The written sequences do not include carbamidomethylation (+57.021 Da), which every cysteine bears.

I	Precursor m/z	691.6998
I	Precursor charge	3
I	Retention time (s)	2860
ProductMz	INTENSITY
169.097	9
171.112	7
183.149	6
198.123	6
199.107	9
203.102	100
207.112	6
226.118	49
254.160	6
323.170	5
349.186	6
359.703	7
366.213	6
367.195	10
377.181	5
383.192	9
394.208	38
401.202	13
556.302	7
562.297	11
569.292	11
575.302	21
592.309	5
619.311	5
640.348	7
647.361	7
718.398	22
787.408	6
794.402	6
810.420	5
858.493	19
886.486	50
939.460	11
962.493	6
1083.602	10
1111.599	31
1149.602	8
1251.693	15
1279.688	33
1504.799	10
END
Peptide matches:
1. RPPPAQAPAPQPAPQPAPTPS (confidence 90%)
Monoisotopic mass: 2072.0803 Da | Error: -1.3 ppm | Share of listed intensity explained: 86% | Bonds covered: 9 of 20 | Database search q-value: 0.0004 | Taxon: Mus musculus | Termini: one end was not made by the enzyme
Fragment ions: 203.102 is y2, 401.202 is y4, 569.292 is y6, 794.402 is y8, 962.493 is y10, 254.160 is b2, 647.361 is b6, 718.398 is b7, 359.703 is b7(2+), 886.486 is b9, 1111.599 is b11, 556.302 is b11(2+), 1279.688 is b13, 640.348 is b13(2+), 1504.799 is b15, 383.192 is y4-H2O, 858.493 is a9, 1083.602 is a11, 1251.693 is a13, 169.097 is internal PA, 171.112 is internal PT-CO, 198.123 is internal PQ-CO, 199.107 is internal PT, 226.118 is internal PQ, 323.170 is internal PQP, 367.195 is internal PAPT, 394.208 is internal PPAQ, 562.297 is internal PPPAQA, 592.309 is internal PQPAPT

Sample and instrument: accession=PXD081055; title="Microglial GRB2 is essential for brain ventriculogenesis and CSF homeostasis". The sample was prepared from Mus musculus. Recorded for this sample: material: whole brain; genotype: wild type (Grb2 fl/fl control). Peptides were generated by digestion with trypsin. These are HCD spectra acquired on Q Exactive Plus.